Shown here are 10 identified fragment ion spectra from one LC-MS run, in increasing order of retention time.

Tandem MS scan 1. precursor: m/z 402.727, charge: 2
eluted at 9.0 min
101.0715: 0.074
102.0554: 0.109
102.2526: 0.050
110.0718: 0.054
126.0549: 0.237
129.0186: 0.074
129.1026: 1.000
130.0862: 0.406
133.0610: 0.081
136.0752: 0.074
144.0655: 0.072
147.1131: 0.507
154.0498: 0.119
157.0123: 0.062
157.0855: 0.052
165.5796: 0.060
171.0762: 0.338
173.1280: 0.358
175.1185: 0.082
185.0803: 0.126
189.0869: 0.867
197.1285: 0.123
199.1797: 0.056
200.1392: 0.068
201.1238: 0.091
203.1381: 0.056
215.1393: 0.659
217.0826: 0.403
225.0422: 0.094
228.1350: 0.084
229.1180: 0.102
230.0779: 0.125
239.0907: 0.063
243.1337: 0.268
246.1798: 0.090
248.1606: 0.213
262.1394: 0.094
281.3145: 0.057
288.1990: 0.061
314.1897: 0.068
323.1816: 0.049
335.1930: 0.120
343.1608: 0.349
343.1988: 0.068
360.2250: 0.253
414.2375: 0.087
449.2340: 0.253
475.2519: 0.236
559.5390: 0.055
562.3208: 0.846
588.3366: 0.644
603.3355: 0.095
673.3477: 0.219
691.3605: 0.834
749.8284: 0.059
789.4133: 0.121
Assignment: IEINSTK (confidence 99%)
Bond coverage: 6 of 6 | Order not fixed by the main ion series: none
Peak assignments:
imm(E) 102.0554
y1-H2O 129.1026
y1-NH3 130.0862
y1 147.1131
a2 215.1393
b2 243.1337
y2 248.1606
y3 335.1930
y4 449.2340
y5 562.3208
y6-H2O 673.3477
y6 691.3605

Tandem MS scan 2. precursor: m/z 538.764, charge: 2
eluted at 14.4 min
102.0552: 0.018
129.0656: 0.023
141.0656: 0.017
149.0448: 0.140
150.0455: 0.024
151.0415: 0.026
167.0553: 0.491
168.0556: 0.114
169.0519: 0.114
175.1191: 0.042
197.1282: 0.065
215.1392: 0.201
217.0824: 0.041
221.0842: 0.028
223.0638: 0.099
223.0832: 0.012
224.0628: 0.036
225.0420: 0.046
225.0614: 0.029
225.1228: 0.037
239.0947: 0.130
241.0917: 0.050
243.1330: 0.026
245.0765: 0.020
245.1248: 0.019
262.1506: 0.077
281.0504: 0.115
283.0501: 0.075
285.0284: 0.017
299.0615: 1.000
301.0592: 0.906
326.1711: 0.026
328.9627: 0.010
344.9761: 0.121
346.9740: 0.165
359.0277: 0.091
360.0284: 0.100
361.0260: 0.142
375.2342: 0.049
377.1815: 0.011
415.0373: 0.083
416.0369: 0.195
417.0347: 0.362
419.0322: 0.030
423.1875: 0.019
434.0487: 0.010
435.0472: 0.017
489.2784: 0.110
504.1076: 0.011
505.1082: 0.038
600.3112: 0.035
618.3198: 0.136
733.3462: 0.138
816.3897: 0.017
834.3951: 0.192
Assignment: ELTDENISR (confidence 99%)
Bond coverage: 7 of 8 | Order not fixed by the main ion series: E1-L2
Peak assignments:
a1 102.0552
y1 175.1191
a2 215.1392
b2-H2O 225.1228
b2 243.1330
y2-NH3 245.1248
y2 262.1506
b3-H2O 326.1711
y3 375.2342
y4 489.2784
y5-H2O 600.3112
y5 618.3198
y6 733.3462
y7-H2O 816.3897
y7 834.3951

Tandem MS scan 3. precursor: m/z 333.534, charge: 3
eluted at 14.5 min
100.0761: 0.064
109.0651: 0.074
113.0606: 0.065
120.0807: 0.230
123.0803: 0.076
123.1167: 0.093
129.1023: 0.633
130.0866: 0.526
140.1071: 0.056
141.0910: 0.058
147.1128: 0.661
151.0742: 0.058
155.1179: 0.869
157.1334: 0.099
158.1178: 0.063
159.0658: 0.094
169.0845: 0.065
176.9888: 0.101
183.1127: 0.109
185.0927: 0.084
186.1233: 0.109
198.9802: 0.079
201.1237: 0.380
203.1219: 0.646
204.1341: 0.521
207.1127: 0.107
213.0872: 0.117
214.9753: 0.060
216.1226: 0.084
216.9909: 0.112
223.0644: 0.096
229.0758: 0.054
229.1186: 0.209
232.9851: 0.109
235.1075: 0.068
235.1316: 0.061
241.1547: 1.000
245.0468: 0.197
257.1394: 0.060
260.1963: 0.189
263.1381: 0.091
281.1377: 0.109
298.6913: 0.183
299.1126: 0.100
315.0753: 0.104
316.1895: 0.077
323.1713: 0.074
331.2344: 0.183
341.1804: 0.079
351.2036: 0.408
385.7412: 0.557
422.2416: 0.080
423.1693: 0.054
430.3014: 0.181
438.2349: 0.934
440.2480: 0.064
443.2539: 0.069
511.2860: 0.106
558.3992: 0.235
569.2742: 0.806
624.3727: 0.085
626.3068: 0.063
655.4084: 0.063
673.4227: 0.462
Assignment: IDPDKVAIK (confidence 99%)
Bond coverage: 8 of 8 | Order not fixed by the main ion series: none
Peak assignments:
y1-H2O 129.1023
y1-NH3 130.0866
y1 147.1128
a2 201.1237
b2 229.1186
y2 260.1963
y3 331.2344
internal-PDK 341.1804
y7(2+) 385.7412
y4 430.3014
internal-PDKV 440.2480
y8(2+) 443.2539
internal-PDKVA 511.2860
y5 558.3992
internal-PDKVAI 624.3727
y6-H2O 655.4084
y6 673.4227

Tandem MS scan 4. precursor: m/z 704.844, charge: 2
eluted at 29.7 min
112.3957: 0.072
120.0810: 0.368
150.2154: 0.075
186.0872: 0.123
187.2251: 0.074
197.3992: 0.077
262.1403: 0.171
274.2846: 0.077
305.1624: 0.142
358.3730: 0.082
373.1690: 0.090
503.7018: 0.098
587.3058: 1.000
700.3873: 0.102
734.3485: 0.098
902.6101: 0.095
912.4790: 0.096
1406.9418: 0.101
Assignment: AGGFTM(+15.99)QLPVEDK (confidence 90%)
Bond coverage: 4 of 12 | Order not fixed by the main ion series: A1-G3, F4-Q7, P9-E11, D12-K13
Peak assignments:
imm(F) 120.0810
b3 186.0872
y2 262.1403
y3-H2O 373.1690
y5 587.3058
y6 700.3873

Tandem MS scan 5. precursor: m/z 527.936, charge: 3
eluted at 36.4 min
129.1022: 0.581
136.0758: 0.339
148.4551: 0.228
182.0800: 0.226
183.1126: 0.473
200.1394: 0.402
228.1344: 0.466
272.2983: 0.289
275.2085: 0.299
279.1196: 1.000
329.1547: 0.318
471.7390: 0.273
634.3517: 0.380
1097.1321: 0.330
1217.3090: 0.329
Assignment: LNLNDNTYDIMKK (confidence 90%)
Bond coverage: 3 of 12 | Order not fixed by the main ion series: L1-N2, L3-Y8, D9-M11
Peak assignments:
y1-H2O 129.1022
imm(Y) 136.0758
a2 200.1394
b2 228.1344
y2 275.2085
y5 634.3517

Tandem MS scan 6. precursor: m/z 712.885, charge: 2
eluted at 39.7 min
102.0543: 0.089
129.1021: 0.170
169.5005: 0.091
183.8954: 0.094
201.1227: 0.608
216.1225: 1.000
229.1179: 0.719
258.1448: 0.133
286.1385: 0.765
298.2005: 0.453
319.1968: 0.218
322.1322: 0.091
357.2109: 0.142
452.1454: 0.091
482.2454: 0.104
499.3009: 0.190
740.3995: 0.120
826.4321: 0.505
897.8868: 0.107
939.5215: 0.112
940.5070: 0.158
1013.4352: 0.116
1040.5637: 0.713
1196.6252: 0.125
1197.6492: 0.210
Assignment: VEGVTLSSSFVTAK (confidence 90%)
Bond coverage: 6 of 13 | Order not fixed by the main ion series: V1-E2, S7-V11, T12-K14
Peak assignments:
imm(E) 102.0543
y1-H2O 129.1021
a2 201.1227
b2 229.1179
a3 258.1448
b3 286.1385
y3 319.1968
y8 826.4321
y9 939.5215
y10 1040.5637

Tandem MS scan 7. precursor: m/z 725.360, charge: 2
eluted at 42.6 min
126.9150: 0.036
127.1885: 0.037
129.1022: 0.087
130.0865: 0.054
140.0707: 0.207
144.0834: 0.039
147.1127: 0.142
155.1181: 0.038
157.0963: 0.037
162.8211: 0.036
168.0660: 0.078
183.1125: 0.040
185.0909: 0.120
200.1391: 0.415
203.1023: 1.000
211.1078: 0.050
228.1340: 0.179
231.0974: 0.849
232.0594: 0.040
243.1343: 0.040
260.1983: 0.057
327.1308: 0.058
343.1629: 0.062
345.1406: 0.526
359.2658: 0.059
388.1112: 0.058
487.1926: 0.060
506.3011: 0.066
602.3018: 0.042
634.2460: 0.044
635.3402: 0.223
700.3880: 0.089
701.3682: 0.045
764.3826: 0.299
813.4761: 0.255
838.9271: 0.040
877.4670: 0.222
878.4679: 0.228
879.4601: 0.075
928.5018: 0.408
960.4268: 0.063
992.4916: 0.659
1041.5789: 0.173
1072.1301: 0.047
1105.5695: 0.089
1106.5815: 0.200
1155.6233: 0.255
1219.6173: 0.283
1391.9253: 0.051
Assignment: TENLDLEEM(+15.99)VLK (confidence 99%)
Bond coverage: 10 of 11 | Order not fixed by the main ion series: T1-E2
Peak assignments:
y1-H2O 129.1022
y1-NH3 130.0865
y1 147.1127
internal-NL-CO 200.1391
a2 203.1023
internal-NL 228.1340
b2 231.0974
internal-LE 243.1343
y2 260.1983
b3-H2O 327.1308
internal-NLD 343.1629
b3 345.1406
y3 359.2658
y4 506.3011
y5 635.3402
y6-CH4SO 700.3880
y6 764.3826
y7 877.4670
y7 13C 878.4679
y8-CH4SO 928.5018
y8 992.4916
y9-CH4SO 1041.5789
y9 1105.5695
y10-CH4SO 1155.6233
y10 1219.6173

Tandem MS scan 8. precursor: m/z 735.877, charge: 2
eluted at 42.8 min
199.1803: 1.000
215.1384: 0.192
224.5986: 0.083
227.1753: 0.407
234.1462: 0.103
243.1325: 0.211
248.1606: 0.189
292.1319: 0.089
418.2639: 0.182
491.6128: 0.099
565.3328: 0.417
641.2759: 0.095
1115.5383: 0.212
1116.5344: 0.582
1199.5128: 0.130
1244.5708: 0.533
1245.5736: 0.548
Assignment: ILEDGSYQFGITK (confidence 90%)
Bond coverage: 5 of 12 | Order not fixed by the main ion series: D4-Q8, G10-I11, T12-K13
Peak assignments:
a2 199.1803
internal-IT 215.1384
b2 227.1753
internal-LE 243.1325
y2 248.1606
y4 418.2639
y5 565.3328
y10 1115.5383
y11 1244.5708
y11 13C 1245.5736

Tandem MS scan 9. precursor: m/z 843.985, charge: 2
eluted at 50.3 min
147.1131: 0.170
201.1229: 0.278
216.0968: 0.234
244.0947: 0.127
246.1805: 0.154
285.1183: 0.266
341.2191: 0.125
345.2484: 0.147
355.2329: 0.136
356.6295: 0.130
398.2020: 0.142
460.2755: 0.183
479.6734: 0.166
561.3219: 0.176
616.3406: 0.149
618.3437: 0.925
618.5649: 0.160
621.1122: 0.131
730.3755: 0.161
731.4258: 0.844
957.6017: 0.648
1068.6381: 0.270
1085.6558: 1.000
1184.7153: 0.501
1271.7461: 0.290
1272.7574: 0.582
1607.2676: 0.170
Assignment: LSNTSVQIIIGTDVVK (confidence 99%)
Bond coverage: 12 of 15 | Order not fixed by the main ion series: L1-S2, N3-T4
Peak assignments:
y1 147.1131
b2 201.1229
internal-NT 216.0968
y2 246.1805
internal-VQI 341.2191
y3 345.2484
internal-QII 355.2329
b4-H2O 398.2020
y4 460.2755
y5 561.3219
y6 618.3437
b7 730.3755
y7 731.4258
y9 957.6017
y10-NH3 1068.6381
y10 1085.6558
y11 1184.7153
y12 1271.7461

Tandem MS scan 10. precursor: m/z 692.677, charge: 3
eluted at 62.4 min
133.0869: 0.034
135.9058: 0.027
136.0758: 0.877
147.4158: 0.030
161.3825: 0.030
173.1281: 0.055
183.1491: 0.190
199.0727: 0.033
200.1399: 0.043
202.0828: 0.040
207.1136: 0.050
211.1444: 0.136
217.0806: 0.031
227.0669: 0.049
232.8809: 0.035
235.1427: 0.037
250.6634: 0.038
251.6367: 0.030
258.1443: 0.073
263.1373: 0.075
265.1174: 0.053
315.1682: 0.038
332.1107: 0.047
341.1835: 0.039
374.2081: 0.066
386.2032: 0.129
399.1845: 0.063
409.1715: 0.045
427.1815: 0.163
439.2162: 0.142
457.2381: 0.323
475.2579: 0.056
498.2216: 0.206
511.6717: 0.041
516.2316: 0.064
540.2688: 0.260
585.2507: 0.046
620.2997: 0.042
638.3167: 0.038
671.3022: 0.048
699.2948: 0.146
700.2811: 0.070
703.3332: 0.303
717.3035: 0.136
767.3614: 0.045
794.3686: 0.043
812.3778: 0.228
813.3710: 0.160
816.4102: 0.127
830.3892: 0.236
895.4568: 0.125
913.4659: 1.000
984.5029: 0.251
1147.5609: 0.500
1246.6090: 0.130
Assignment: EDSLASNIVYAPLYTYEK (confidence 99%)
Bond coverage: 11 of 17 | Order not fixed by the main ion series: E1-S3, L4-A5, S6-N7, Y16-K18
Peak assignments:
imm(Y) 136.0758
internal-PL-CO 183.1491
internal-SN 202.0828
internal-PL 211.1444
a2 217.0806
b2-H2O 227.0669
internal-VY-CO 235.1427
y2-H2O 258.1443
internal-VY 263.1373
internal-YT 265.1174
internal-SNI 315.1682
b3 332.1107
internal-PLY 374.2081
internal-LASN 386.2032
b4-H2O 427.1815
y3 439.2162
y7(2+) 457.2381
internal-PLYT 475.2579
b5-H2O 498.2216
b5 516.2316
y4 540.2688
b6-H2O 585.2507
internal-PLYTY 638.3167
b7-H2O 699.2948
b7-NH3 700.2811
y5 703.3332
b7 717.3035
internal-PLYTYE 767.3614
b8-H2O 812.3778
b8-NH3 813.3710
y6 816.4102
b8 830.3892
y7-H2O 895.4568
y7 913.4659
y8 984.5029
y9 1147.5609

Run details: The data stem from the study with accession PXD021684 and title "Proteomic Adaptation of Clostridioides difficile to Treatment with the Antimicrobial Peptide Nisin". In terms of species, the sample is from Clostridioides difficile 630. The sample: strain: 630Δerm; genotype: wild type; material: cells; medium: brain heart infusion; treatment: none (control, before nisin); time: 0 min; extract: membrane fraction; method: Q Exactive, top10 DDA. Enzyme used for proteolysis: trypsin. Fragmentation was done with HCD.